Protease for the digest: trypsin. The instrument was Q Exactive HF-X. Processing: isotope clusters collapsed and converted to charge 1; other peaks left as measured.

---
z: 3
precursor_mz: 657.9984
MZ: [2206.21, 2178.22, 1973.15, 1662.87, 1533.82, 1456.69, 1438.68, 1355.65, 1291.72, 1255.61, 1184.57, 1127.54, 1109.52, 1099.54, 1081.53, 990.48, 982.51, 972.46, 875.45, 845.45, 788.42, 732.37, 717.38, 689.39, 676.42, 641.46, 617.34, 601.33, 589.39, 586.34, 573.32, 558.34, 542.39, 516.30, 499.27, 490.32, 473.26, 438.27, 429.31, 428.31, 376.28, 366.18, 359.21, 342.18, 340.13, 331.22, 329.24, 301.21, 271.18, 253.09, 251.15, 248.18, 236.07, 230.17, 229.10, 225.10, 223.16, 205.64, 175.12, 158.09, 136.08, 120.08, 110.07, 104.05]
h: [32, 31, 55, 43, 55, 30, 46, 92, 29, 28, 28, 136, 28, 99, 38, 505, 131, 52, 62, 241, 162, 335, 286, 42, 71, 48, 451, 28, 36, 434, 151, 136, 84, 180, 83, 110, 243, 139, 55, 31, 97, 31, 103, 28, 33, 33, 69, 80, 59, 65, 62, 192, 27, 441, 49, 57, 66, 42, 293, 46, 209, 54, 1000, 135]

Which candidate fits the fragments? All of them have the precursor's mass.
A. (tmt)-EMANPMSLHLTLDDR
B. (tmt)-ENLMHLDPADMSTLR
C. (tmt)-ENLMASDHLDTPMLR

Option: C; peptide: (tmt)-ENLMASDHLDTPMLR. In terms of matched b and y ions, the counts are 4 for A, 6 for B and 18 for C.

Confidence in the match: 99%
Explained peaks: 104.05 (Imm-M), 110.07 (Imm-H), 158.09 (y1-17), 175.12 (y1), 223.16 (HL-28 internal), 225.10 (DH-28 internal), 229.10 (PM internal), 230.17 (intact tag), 251.15 (HL internal), 253.09 (DH internal), 271.18 (y2-17), 331.22 (a1), 340.13 (SDH internal), 342.18 (PML internal), 359.21 (b1), 366.18 (DHL internal), 473.26 (b2), 499.27 (y4-17), 516.30 (y4), 558.34 (a3), 586.34 (b3), 617.34 (y5), 689.39 (a4), 717.38 (b4), 732.37 (y6), 788.42 (b5), 845.45 (y7), 875.45 (b6), 972.46 (b7-18), 982.51 (y8), 990.48 (b7), 1099.54 (a8), 1109.52 (b8-18), 1127.54 (b8), 1184.57 (y10), 1255.61 (y11), 1355.65 (b10), 1438.68 (b11-18), 1456.69 (b11)